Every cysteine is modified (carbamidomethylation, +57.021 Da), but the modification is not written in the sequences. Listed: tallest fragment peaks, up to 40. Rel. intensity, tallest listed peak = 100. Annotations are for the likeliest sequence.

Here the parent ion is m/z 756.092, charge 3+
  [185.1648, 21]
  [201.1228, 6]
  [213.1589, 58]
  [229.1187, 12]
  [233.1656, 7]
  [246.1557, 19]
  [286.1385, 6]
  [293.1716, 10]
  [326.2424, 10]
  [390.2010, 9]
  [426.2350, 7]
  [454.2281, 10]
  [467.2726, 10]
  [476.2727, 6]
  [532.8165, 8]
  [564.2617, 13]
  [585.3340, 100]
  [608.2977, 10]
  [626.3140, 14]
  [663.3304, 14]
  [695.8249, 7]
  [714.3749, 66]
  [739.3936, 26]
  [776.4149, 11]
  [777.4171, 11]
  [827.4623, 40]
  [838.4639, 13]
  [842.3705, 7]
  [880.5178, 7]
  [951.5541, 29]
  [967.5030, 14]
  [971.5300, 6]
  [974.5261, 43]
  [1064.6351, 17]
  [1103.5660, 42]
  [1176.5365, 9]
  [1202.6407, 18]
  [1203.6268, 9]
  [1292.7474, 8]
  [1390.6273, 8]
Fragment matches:
- 246.16: y_2
- 585.33: y_5
- 293.17: y_5++
- 714.37: y_6
- 827.46: y_7
- 974.53: y_8
- 1103.57: y_9
- 1202.64: y_10
- 213.16: b_2
- 326.24: b_3
- 880.52: b_9
- 951.55: b_10
- 1064.64: b_11
- 1292.75: b_13
- 185.16: a_2
- 201.12: internal VE-CO
- 229.12: internal VE
- 454.23: internal PEGGI
Peptide call: VLLPEGGITAIVEFLEPLEAR
Confidence in the match: confident
PTMs: none
Chemical formula: C105H172N24O31
Explained intensity: 70%
Bond coverage: 11 of 20
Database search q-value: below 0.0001
Protein's organism: Cricetulus griseus
Measured neutral mass: 2265.254 Da
Probable second peptide in the scan: AEFEVHEVYAVDVLVSSGEGK/3 at m/z 755.37, with y_4 390.20, y_6 564.26, y_7 663.33, y_8 776.41, b_7 842.37

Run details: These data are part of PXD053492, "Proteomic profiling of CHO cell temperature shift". Sample species: Cricetulus griseus. Experimental condition: strain: CHO-K1 (monoclonal antibody producing); material: cells; medium: SFM-II; treatment: temperature shift to 31 °C. Digested with trypsin. Which instrument and fragmentation? Orbitrap Eclipse and HCD.